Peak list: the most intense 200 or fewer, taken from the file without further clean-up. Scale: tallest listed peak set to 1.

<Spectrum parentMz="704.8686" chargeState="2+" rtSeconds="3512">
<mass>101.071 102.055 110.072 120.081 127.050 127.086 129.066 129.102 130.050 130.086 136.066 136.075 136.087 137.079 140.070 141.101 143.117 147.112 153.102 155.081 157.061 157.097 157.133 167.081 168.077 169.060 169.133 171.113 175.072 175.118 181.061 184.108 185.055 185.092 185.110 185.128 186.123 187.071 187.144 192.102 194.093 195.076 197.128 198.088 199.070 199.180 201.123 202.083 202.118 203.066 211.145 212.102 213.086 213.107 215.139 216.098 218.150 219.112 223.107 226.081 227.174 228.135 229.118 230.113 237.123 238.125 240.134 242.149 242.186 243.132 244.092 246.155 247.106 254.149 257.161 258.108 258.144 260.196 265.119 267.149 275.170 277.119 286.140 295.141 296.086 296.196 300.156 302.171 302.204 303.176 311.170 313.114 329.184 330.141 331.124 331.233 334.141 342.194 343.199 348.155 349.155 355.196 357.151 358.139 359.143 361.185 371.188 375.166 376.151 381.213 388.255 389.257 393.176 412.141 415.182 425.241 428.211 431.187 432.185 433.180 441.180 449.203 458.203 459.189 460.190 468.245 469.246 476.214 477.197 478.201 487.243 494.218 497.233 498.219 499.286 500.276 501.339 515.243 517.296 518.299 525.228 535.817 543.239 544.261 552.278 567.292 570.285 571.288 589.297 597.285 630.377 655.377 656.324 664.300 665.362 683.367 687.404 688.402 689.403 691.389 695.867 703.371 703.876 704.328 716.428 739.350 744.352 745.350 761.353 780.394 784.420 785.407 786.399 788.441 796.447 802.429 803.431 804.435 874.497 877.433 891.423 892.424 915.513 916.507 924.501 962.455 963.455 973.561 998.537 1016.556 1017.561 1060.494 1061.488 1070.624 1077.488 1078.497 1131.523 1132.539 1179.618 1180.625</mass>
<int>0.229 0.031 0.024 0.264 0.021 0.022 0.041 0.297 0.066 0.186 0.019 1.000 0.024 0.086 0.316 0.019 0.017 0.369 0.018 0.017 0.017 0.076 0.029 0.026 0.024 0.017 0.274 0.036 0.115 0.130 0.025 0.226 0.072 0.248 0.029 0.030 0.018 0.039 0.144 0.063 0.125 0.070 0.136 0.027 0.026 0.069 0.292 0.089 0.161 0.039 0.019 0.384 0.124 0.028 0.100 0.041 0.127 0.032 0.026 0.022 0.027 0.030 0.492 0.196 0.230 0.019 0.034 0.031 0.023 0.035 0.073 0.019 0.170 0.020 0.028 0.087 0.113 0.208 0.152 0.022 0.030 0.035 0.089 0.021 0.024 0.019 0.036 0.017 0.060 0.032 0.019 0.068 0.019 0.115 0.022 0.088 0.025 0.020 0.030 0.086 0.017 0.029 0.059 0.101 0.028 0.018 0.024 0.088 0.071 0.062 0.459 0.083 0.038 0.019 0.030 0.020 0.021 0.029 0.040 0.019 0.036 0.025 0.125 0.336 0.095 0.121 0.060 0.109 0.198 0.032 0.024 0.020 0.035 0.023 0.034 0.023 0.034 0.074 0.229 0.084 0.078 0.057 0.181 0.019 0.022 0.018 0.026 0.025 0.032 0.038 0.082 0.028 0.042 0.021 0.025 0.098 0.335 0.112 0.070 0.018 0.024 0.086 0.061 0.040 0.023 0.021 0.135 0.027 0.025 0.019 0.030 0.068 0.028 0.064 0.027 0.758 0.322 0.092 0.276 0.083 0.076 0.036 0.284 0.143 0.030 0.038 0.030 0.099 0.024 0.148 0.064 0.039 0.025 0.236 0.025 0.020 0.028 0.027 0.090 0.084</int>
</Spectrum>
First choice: QTYTLDGIEGALK (confidence 0.99)
PTMs: none
Elemental formula: C62H101N15O22
Precursor mass error: -1.4 ppm
Explained intensity: 56%
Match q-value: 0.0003
Ion assignments: y1 147.112; y2 260.196; y3 331.233; y4 388.255; y5 517.296; y6 630.377; y7 687.404; y8 802.429; y9 915.513; y10 1016.556; y11 1179.618; b2 230.113; b3 393.176; b4 494.218; y1-H2O 129.102; y1-NH3 130.086; y2-H2O 242.186; y5-H2O 499.286; y8-H2O 784.420; y8-NH3 785.407; b2-H2O 212.102; b2-NH3 213.086; b3-H2O 375.166; b3-NH3 376.151; b4-H2O 476.214; b4-NH3 477.197; b5-H2O 589.297; b10-H2O 1060.494; b11-H2O 1131.523; a1 101.071; a2 202.118; precursor-H2O²⁺ 695.867; internal-GA 129.066; internal-GI-CO 143.117; internal-AL-CO 157.133; internal-EG-H2O 169.060; internal-GI 171.113; internal-AL 185.128; internal-EG 187.071; internal-TL-CO 187.144; internal-TL-H2O 197.128; internal-LD-CO 201.123; internal-TL 215.139; internal-LD 229.118; internal-TY-CO 237.123; internal-GAL 242.149; internal-IE 243.132; internal-TY-H2O 247.106; internal-EGA 258.108; internal-TY 265.119; internal-LDG 286.140; internal-GIE 300.156; internal-IEGA 371.188; internal-DGIE 415.182; E immonium 102.055; Y immonium 136.075; Y immonium isotope 137.079; b2-H2O isotope 213.107; internal-TY-CO isotope 238.125; y4 isotope 389.257; b4-NH3 isotope 478.201; y5 isotope 518.299; y7 isotope 688.402; y7 2nd isotope 689.403; y8 isotope 803.431; y8 2nd isotope 804.435; y10 isotope 1017.561; y11 isotope 1180.625

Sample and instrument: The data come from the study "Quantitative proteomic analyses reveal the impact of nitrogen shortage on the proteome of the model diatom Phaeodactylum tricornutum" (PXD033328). The sample analysed here came from Phaeodactylum tricornutum. The sample: strain: Pt1 CCMP2561; material: cells; time: 7 days. The enzyme used for digestion was trypsin. Run on Q Exactive HF, fragmented with HCD.